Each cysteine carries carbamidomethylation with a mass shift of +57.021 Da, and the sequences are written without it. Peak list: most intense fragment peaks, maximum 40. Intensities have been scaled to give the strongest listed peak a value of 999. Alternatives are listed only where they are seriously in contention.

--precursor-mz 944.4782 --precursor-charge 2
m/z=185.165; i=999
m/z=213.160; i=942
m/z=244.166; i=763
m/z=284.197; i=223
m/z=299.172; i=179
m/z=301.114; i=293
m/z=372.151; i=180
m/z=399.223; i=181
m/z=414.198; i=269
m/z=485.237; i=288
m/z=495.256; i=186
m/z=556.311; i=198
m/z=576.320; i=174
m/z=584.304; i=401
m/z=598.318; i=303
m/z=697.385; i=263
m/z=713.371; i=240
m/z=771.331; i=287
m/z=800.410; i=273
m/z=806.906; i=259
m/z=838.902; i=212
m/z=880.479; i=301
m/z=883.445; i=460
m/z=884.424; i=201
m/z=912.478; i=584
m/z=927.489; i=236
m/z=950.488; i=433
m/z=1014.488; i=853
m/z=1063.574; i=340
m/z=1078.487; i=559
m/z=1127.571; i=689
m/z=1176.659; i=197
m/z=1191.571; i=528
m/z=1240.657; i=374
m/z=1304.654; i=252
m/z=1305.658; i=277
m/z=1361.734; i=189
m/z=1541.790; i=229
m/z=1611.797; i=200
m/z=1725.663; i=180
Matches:
1. VLADGGALIMM(ox)SHM(ox)GKPK (55%)
2. VLADGGALIM(ox)MSHM(ox)GKPK (45%)
From protein: Phosphoglycerate kinase (pgk, A0A2D3L615) | Protein positions: 45-62 | Taxon: Prevotella intermedia
Marked peaks for the leading candidate: 185.165 (a2) | 213.160 (b2) | 244.166 (y2) | 284.197 (b3) | 299.172 (int(GGAL)) | 301.114 (int(ADGG)) | 399.223 (b4) | 495.256 (b6-H2O) | 556.311 (a7) | 576.320 (y5) | 584.304 (b7) | 697.385 (b8) | 713.371 (y6) | 800.410 (y7) | 883.445 (y8-CH4SO) | 912.478 (precursor-CH4SO++) | 1014.488 (y9-CH4SO) | 1078.487 (y9) | 1127.571 (y10-CH4SO) | 1191.571 (y10) | 1240.657 (y11-CH4SO) | 1304.654 (y11) | 1305.658 (y11 iso1) | 1611.797 (y16-CH4SO)

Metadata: Derived from Prevotella intermedia ATCC 25611 = DSM 20706. Sample conditions: strain: ATCC 25611. The protease used was trypsin. The data come from Orbitrap Fusion Lumos.